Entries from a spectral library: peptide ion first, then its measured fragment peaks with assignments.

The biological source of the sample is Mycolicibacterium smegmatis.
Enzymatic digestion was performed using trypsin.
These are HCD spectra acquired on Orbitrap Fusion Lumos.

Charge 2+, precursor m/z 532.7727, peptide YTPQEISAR
104.0524/4
110.0707/6
129.1016/14
136.0749/24 = imm Y
175.1180/4 = y1
192.1007/15
226.1172/17 = int PQ
237.1219/23 = a2
253.0916/5
262.1386/5
265.1164/7 = b2
288.2014/6
316.1430/2
333.1876/5 = y3
343.1839/2 = y6-H2O++
355.1601/4 = int PQE
392.2015/13 = y7-NH3++
400.7147/100 = y7++
446.2701/8 = y4
451.2374/3 = y8++
468.1319/2
474.1834/2
575.3113/22 = y5
607.2180/2
703.3687/14 = y6
800.4213/43 = y7
828.4531/3
865.3996/2
866.4189/5
Confidence: very high

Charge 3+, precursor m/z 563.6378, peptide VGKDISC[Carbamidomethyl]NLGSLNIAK
147.1120/6 = y1
159.1120/3
162.3086/2
177.3636/2
179.0891/2
186.1224/4 = int GK
201.1223/6 = y2-NH3
218.1489/11 = y2
228.1328/6 = int NL
248.0689/5 = int SC[Carbamidomethyl]
262.1381/4
291.0617/8
308.0878/10
331.2331/4 = y3
343.2072/5
366.6873/3
372.1862/5 = int NLGS
384.1894/5
415.1952/7
437.7066/7 = b8++
445.2738/11 = y4
449.6915/8
468.2426/6
480.2502/11
504.2328/15
513.3038/13 = b5
556.3070/3
558.2935/3
558.3585/10 = y5
600.3311/5 = b6
607.2186/3
639.3512/3
645.3899/16 = y6
695.4016/3
702.4107/100 = y7
760.3604/8 = b7
795.4183/6 = y15++
815.4930/10 = y8
856.3977/3 = b8-H2O
874.4043/26 = b8
883.4949/3
910.4433/2
929.5345/4 = y9
939.4187/5
1080.9630/2
1102.5643/3
1153.8771/3
Confidence: very high

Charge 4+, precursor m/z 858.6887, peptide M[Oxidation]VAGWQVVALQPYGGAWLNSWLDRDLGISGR
157.1327/3 = int AL-CO
159.0909/2 = imm W
175.1175/2 = y1
178.2240/3
182.9609/1
185.1276/4 = int AL
208.1072/2
219.1149/4 = a2
233.1275/7 = int PY-CO
242.1487/5 = int LQ
247.1102/3 = b2
261.1222/2 = int PY
313.1852/2 = int ALQ
318.1459/4 = b3
345.1551/4
394.6900/13
444.2241/20
479.7422/15
486.1956/2
552.9056/1
561.2460/3 = b5
602.3599/9 = y6
641.3345/3
687.8611/2 = y12++
689.3036/9 = b6
745.0403/17 = y20+++
782.0563/3
788.3734/21 = b7
801.4205/5 = y14++
873.4899/5 = y8
887.4413/7 = b8
894.4631/7 = y15++
958.4792/18 = b9
986.9984/25 = y18++
1068.5293/13 = y19++
1081.4186/2
1117.0569/100 = y20++
1173.0748/9
1181.5873/8
1237.6281/2 = y22++
1265.1230/3
1273.1515/2 = y23++
1273.6442/6 = y23++ iso1
1323.1810/2
1360.6262/2
1631.7446/2
1632.7484/3
Confidence: very high